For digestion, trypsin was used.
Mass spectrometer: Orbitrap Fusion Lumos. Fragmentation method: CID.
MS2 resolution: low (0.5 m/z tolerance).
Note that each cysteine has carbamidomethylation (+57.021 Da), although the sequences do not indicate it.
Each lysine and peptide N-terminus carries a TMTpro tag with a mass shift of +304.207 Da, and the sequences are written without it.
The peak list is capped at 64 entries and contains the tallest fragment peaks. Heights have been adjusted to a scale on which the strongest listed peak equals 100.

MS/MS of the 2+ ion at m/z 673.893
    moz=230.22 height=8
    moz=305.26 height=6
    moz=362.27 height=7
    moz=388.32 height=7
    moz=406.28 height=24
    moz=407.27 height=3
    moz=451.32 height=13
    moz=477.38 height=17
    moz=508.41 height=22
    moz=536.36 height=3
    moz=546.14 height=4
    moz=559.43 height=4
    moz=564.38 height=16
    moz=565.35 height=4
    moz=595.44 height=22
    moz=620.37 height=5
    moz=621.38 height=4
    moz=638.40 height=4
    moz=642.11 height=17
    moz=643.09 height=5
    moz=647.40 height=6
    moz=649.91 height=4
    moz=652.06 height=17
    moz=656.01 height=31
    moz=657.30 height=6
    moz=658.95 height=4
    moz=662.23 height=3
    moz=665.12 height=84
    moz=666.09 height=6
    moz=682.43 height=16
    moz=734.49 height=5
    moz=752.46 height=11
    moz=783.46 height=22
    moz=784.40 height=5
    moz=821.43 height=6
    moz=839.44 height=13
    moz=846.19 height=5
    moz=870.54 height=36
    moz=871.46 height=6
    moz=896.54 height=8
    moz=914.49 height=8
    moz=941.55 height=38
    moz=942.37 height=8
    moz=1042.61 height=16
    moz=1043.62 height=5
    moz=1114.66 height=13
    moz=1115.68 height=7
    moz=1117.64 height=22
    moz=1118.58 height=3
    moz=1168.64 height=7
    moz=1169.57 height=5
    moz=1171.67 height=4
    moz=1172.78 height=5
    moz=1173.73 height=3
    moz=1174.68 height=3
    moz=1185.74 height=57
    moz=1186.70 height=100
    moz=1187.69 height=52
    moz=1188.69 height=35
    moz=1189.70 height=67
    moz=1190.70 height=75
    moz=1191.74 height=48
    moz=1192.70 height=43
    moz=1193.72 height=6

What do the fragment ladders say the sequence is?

Converting the precursor at m/z 673.893 (2+) to neutral mass gives 1345.771 Da.

y-ion ladder, read starting at the C-terminus, from H2O plus a proton (19.018):
y1 451.32: +432.30 = K(+304.21)
y2 508.41: +57.09 = G
y3 595.44: +87.03 = S
y4 682.43: +86.99 = S
y5 783.46: +101.03 = T
y6 870.54: +87.08 = S
y7 941.55: +71.01 = A
From the last y ion up to MH+: 405.23 = T with the terminal +304.21

With a proton (1.007) as the starting point, the b ladder from the N-terminus reads:
b1 406.28: +405.27 = T with the terminal +304.21
b2 477.38: +71.10 = A
b3 564.38: +87.00 = S
b5 752.46: +188.08 = a gap (could be G + M, or S + T, in either order)
b6 839.44: +86.98 = S
b7 896.54: +57.10 = G
Whole peptide (MH+, less water) minus the last b ion: 432.23 = K(+304.21)

Spectrum assigned to TASTSSGK (calc. 1345.770 Da).

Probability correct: 0.99
Labelled peaks:
precursor-H2O(2+): 665.12
y7: 941.55
y6: 870.54
b1: 406.28
y3: 595.44
y5: 783.46
y2: 508.41
b2: 477.38
b3: 564.38
y4: 682.43
b6: 839.44
y1: 451.32
b5: 752.46
b7: 896.54
y7 isotope: 942.37
b4-H2O: 647.40
y6 isotope: 871.46
b6-H2O: 821.43
y5 isotope: 784.40
b5-H2O: 734.49
b3 isotope: 565.35
b1 isotope: 407.27
a3: 536.36